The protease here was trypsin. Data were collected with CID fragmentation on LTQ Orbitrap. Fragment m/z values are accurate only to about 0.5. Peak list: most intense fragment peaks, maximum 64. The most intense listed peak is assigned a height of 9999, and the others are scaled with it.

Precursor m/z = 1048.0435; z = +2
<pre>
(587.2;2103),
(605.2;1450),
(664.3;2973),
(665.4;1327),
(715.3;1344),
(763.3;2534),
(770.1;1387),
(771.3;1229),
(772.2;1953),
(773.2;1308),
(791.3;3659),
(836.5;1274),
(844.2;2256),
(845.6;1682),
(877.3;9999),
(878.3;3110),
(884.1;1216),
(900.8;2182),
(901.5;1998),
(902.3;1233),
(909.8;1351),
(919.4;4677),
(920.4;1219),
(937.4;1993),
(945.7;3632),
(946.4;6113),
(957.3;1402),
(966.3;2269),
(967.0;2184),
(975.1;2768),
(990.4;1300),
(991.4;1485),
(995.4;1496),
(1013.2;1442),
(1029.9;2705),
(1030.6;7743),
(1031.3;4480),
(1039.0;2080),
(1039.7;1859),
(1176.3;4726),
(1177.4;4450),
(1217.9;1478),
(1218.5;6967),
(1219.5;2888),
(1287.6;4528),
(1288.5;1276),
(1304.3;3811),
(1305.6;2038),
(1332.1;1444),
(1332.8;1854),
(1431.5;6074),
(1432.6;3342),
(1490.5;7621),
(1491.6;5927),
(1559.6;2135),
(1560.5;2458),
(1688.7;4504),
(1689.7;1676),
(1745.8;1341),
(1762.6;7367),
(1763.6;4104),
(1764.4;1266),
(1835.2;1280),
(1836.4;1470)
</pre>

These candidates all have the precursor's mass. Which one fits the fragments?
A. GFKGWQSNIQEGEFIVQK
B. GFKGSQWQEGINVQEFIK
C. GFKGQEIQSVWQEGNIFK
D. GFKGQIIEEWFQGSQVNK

B (GFKGSQWQEGINVQEFIK). The b and y ion matches total 7 for A, 18 for B, 5 for C and 4 for D.

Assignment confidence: confident
Assignments: 664.3 y5+; 763.3 y6+; 877.3 y7+; 990.4 y8+; 1176.3 y10+; 1304.3 y11+; 1490.5 y12+; 1762.6 y15+; 946.4 y16++; 605.2 b6+; 791.3 b7+; 919.4 b8+; 1218.5 b11+; 1431.5 b13+; 1559.6 b14+; 1688.7 b15+; 975.1 b17++; 1745.8 y15-NH3+; 587.2 b6-H2O+; 1039.0 precursor-H2O++; 665.4 y5+ 13C; 878.3 y7+ 13C; 920.4 b8+ 13C; 1219.5 b11+ 13C; 1432.6 b13+ 13C; 1491.6 y12+ 13C; 1560.5 b14+ 13C; 1689.7 b15+ 13C; 1763.6 y15+ 13C